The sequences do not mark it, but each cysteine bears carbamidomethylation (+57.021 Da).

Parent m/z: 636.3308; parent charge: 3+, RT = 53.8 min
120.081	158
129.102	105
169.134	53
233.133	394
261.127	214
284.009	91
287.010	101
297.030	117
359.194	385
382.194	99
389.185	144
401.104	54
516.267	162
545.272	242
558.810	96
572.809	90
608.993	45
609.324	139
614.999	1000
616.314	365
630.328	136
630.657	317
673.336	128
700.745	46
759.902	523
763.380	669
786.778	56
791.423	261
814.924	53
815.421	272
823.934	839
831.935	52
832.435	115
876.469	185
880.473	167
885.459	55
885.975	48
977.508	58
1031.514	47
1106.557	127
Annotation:
y3	359.19
y4	545.27
y5	616.31
y6	763.38
y6++	382.19
y7	876.47
y8	977.51
y9	1106.56
y13++	759.90
y14++	823.93
y15++	880.47
b2	261.13
b3	389.19
b6	673.34
b9	1031.51
b9++	516.27
b10++	572.81
y1-H2O	129.10
y10-NH3++	609.32
y14-NH3++	815.42
b14-NH3++	814.92
a2	233.13
parent-CH4SO+++	615.00
parent-H2O+++	630.33
parent-NH3+++	630.66
imm F	120.08
Peptide call: M[Oxidation]LQGNLKETLFAWPDK
Assignment confidence: 99%
Chemical formula: C87H135N21O25S | Calculated monoisotopic mass: 1905.9659 Da | Precursor error: +2.5 ppm | Matched intensity: 86% | Cleavages seen: 11 of 15 | Organism: Homo sapiens | Observed mass: 1905.971 Da

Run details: Material from Homo sapiens was analysed. Digestion of the proteins employed trypsin. Fragmentation: HCD.